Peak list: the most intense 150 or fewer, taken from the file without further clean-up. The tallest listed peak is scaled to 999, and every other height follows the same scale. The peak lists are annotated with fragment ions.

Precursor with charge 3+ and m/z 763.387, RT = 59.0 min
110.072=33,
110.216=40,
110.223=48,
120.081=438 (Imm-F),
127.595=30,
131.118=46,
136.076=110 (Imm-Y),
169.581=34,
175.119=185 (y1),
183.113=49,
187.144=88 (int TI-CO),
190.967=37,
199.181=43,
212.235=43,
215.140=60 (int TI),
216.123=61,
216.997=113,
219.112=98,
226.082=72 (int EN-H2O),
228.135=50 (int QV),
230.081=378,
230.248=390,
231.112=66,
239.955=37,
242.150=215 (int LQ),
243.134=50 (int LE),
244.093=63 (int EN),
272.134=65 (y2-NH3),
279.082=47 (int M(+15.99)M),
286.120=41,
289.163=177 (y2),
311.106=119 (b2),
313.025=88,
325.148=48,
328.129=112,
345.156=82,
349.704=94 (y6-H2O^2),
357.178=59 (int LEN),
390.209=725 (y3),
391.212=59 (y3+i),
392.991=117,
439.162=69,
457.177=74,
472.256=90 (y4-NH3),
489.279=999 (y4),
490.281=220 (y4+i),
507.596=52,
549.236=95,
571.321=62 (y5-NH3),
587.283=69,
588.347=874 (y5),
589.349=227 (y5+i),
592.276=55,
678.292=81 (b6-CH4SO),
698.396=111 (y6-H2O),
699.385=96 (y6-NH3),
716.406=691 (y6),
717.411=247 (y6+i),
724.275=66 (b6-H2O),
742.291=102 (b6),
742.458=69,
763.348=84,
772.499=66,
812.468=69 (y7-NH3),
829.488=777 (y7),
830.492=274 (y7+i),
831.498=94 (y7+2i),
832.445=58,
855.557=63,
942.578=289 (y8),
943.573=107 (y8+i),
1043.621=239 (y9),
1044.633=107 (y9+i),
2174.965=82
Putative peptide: YM(+15.99)MNSVLENFTILQVVTNR (highly likely)
Modifications: oxidation on M2; Chemical formula: C100H162N26O31S2; Calculated monoisotopic mass: 2287.1341 Da; Intensity explained: 75%; Backbone bonds with an ion: 11 of 18; Order not fixed by the main ion series: Y1-M2, M3-V6, L7-F10

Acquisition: The material is from Homo sapiens. Digested with trypsin. The fragmentation method was HCD.